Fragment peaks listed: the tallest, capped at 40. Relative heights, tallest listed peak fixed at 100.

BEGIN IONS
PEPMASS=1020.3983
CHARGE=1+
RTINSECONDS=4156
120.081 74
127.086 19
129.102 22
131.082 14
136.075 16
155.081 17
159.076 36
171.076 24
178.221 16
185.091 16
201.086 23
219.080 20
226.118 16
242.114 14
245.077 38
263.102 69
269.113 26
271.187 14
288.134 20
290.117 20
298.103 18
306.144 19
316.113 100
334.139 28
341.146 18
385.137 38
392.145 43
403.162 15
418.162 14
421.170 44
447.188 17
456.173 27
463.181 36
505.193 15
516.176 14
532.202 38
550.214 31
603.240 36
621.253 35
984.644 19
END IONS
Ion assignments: 120.081 imm(F), 131.082 a2, 136.075 imm(Y), 159.076 b2, 269.113 y2, 290.117 int(AMS), 298.103 int(DEA-H2O), 306.144 b3, 316.113 int(DEA), 334.139 int(AFD), 392.145 int(FDE), 403.162 b4-H2O, 421.170 b4, 463.181 int(AFDE), 532.202 b5-H2O, 550.214 b5, 603.240 b6-H2O, 621.253 b6
Likeliest peptide: SAFDEAMSY - confident
Mods: none | Calculated mass: 1019.3906 Da | Protein: Mediator of RNA polymerase II transcription subunit 6 (MED6, O75586) | Residues: 128-136 | Species: Homo sapiens | Order taken from the database: S1-A2, S8-Y9

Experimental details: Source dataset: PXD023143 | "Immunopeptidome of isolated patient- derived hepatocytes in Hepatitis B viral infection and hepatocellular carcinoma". The analysed material came from Homo sapiens. Conditions of this sample: extract: HLA-I bound peptides (immunoprecipitation). Take into account that no protease digestion was applied to these peptides. Acquisition details: instrument Orbitrap Fusion Lumos, fragmentation HCD.